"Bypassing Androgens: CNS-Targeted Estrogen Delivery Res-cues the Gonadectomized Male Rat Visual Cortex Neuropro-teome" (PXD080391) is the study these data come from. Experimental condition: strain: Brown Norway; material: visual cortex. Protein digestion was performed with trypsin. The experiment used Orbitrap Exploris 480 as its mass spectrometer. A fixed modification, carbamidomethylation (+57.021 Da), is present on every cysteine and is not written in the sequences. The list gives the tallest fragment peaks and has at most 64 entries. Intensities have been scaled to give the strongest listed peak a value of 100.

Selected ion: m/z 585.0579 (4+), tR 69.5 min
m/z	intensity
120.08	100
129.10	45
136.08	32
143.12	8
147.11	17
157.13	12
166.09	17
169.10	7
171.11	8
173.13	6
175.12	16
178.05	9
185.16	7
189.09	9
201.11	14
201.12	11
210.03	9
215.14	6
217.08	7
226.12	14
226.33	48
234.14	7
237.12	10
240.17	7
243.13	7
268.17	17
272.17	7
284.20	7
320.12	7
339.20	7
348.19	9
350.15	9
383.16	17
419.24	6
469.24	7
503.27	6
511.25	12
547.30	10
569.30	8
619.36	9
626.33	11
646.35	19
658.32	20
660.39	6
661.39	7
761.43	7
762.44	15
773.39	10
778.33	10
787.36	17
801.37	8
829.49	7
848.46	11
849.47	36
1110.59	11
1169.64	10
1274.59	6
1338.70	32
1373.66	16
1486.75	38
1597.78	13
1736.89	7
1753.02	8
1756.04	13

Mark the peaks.
  120.08 immonium F
  129.10 y1-H2O
  136.08 immonium Y
  1338.70 b12
  658.32 y5
  166.09 y3-NH3 2+
  787.36 y6
  147.11 y1
  511.25 y4
  1110.59 b10
  237.12 b4 2+
  348.19 y3
  189.09 a2
  284.20 AVL internal
  234.14 y2
  217.08 b2
  1736.89 y15

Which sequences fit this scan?
1. SEQKKNPQAVLDVLEFYNSK [99%]
Likely also present: DGFSTLQFPR, 2+, precursor 584.29. Ions: y1 175.12, y2 272.17, b3 320.12, y3 419.24, y4 547.30, y6 761.43, y7 848.46